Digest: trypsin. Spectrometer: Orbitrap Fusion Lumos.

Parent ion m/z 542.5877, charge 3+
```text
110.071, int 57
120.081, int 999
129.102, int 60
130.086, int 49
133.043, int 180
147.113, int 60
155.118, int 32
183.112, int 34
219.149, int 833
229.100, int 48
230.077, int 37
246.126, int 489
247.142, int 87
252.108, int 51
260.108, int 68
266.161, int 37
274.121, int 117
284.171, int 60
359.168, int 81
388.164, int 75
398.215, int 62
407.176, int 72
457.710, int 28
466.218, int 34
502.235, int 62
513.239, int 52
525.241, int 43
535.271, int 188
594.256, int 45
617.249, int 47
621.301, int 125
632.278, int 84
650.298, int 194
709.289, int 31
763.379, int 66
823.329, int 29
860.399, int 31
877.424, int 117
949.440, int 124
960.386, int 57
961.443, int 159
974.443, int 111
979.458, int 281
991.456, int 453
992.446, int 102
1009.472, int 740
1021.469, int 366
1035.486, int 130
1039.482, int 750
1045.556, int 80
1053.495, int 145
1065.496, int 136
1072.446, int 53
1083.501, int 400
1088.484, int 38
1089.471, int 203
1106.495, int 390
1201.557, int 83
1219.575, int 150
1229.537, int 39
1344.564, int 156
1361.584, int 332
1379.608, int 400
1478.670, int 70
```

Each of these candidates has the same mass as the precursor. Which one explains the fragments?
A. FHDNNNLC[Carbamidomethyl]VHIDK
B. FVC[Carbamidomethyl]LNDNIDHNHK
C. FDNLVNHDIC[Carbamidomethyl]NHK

Final answer: B, FVC[Carbamidomethyl]LNDNIDHNHK. Totals of matched b and y ions: 2 for A, 14 for B and 4 for C.

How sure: near certain, 99%
Peak annotations: y1 +K = 147.113; y2 +H = 284.171; y3 +N = 398.215; y4 +H = 535.271; y5 +D = 650.298; y6 +I = 763.379; y7 +N = 877.424; y8 +D = 992.446; y9 +N = 1106.495; y10 +L = 1219.575; y11 +C[Carbamidomethyl] = 1379.608; y12 +V = 1478.670; b2 +FV = 247.142; b3 +C[Carbamidomethyl] = 407.176; y1-H2O = 129.102; y1-NH3 = 130.086; y2-H2O = 266.161; y7-NH3 = 860.399; y8-H2O = 974.443; y9-H2O = 1088.484; y9-NH3 = 1089.471; y10-H2O = 1201.557; y11-H2O = 1361.584; a2 = 219.149; int. ND = 230.077; int. C[Carbamidomethyl]L-CO = 246.126; int. HN = 252.108; int. VC[Carbamidomethyl] = 260.108; int. C[Carbamidomethyl]L = 274.121; int. C[Carbamidomethyl]LN = 388.164; imm H = 110.071; imm F = 120.081; imm C(cam) = 133.043